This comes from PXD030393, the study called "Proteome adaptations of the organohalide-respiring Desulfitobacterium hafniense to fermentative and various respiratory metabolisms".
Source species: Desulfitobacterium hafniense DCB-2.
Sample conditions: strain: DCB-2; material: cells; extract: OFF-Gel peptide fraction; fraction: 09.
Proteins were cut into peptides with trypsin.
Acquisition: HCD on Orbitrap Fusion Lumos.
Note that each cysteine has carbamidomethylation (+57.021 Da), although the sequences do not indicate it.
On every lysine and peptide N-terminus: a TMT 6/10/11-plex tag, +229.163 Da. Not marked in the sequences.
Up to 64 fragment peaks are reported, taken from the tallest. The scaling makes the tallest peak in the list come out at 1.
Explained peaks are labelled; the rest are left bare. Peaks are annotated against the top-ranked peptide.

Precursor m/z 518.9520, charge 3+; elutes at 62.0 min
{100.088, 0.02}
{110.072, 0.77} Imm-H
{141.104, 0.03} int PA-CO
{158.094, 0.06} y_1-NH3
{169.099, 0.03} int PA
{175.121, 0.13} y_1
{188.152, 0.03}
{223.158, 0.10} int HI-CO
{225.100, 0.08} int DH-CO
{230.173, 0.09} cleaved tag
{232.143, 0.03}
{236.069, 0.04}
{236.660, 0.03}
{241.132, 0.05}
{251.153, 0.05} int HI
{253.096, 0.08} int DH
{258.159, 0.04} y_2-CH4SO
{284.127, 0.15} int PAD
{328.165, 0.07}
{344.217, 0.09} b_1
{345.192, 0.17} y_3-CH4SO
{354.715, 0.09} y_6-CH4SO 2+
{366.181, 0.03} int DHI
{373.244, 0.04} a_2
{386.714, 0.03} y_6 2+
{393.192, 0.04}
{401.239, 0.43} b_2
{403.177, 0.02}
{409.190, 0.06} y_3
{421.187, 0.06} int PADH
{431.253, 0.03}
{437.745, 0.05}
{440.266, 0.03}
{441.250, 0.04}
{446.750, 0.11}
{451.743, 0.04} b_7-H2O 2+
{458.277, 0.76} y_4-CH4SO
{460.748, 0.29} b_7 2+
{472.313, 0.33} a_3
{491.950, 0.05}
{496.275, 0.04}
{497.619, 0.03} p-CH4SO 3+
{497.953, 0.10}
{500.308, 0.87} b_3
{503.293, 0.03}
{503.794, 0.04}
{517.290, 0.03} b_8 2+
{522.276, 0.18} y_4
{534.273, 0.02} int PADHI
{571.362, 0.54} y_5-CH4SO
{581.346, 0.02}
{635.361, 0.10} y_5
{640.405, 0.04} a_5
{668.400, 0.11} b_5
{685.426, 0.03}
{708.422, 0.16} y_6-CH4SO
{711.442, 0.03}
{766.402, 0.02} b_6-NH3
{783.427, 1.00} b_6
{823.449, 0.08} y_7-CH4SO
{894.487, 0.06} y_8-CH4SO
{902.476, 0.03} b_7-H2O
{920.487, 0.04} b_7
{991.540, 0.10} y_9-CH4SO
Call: NGVPADHIISM(+15.99)R
Certainty: near certain
PTMs: oxidation on M11
Formula: C63[13C]4H112N19[15N]O20S
Theoretical neutral mass: 1553.8187 Da
Error: +9.9 ppm
Explained intensity: 89%
Cleavages seen: 9 of 11
Protein: ATPase (Dhaf_4874, B8G0D2)
Position in protein: 45-56
Protein's organism: Desulfitobacterium hafniense
Neutral mass: 1553.834 Da
Order taken from the database: P4-A5, S10-M11